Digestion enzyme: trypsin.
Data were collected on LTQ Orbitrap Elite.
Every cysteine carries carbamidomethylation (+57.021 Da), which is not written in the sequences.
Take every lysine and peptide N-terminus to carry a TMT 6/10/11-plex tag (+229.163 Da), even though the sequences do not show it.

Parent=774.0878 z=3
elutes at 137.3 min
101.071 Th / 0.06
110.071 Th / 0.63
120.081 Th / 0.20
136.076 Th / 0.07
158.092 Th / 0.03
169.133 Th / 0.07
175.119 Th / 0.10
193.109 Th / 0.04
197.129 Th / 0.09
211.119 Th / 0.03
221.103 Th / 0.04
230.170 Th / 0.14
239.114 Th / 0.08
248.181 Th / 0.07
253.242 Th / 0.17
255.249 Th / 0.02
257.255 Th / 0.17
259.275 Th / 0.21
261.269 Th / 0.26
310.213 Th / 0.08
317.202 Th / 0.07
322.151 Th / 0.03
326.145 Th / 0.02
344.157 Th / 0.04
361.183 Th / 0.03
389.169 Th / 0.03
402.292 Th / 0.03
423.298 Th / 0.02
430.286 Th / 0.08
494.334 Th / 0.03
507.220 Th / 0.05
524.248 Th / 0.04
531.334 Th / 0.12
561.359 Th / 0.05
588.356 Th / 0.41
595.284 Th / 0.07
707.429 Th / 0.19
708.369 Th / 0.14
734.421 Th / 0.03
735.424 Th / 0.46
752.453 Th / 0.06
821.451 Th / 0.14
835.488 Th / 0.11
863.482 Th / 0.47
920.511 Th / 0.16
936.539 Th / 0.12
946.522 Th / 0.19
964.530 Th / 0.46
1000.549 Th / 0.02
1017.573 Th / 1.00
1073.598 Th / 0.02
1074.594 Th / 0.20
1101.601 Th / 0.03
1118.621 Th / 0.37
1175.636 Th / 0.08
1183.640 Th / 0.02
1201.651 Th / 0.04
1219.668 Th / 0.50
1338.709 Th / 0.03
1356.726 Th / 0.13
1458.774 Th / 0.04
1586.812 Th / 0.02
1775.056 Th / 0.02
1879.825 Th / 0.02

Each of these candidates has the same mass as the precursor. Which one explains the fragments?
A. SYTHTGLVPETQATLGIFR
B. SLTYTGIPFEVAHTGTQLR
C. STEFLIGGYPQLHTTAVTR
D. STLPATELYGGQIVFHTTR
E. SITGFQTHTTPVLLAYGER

SITGFQTHTTPVLLAYGER, candidate E. b and y ions matched to peaks: 3 for A, 5 for B, 3 for C, 3 for D and 17 for E.

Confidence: near certain, 99%
Interpreted peaks: 101.071 -> imm Q; 110.071 -> imm H; 120.081 -> imm F; 136.076 -> imm Y; 158.092 -> y1-NH3; 169.133 -> internal PV-CO; 175.119 -> y1; 197.129 -> internal PV; 211.119 -> internal TH-CO; 221.103 -> internal TH-H2O; 230.170 -> cleaved tag; 239.114 -> internal TH; 310.213 -> internal PVL; 317.202 -> b1; 344.157 -> y3-NH3; 361.183 -> y3; 402.292 -> a2; 423.298 -> internal PVLL; 430.286 -> b2; 494.334 -> internal PVLLA; 507.220 -> y4-NH3; 524.248 -> y4; 531.334 -> b3; 588.356 -> b4; 595.284 -> y5; 707.429 -> a5; 708.369 -> y6; 735.424 -> b5; 821.451 -> y7; 835.488 -> a6; 863.482 -> b6; 936.539 -> a7; 946.522 -> b7-H2O; 964.530 -> b7; 1000.549 -> y9-NH3; 1017.573 -> y9; 1118.621 -> y10; 1201.651 -> y11-H2O; 1219.668 -> y11; 1338.709 -> y12-H2O; 1356.726 -> y12